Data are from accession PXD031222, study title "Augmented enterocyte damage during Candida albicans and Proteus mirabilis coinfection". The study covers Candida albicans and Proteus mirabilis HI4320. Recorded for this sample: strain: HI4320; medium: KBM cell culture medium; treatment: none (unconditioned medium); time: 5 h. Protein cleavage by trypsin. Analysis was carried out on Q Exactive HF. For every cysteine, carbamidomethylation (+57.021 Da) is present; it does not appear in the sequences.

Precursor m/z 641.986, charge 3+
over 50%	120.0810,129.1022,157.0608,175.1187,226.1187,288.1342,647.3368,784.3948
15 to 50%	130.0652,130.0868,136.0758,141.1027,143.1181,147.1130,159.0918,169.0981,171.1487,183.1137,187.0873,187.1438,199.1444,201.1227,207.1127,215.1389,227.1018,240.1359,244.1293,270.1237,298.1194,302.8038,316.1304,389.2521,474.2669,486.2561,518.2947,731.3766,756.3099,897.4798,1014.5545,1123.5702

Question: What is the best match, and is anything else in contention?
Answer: EWLDKEPELHEETLR
Certainty: 99%
Other candidates: none

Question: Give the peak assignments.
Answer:
m/z 647.3368: y5
m/z 288.1342: a2
m/z 175.1187: y1
m/z 784.3948: y6
m/z 1123.5702: y9
m/z 518.2947: y4
m/z 159.0918: imm(W)
m/z 298.1194: b2-H2O
m/z 486.2561: internal LDKE
m/z 897.4798: y7
m/z 316.1304: b2
m/z 389.2521: y3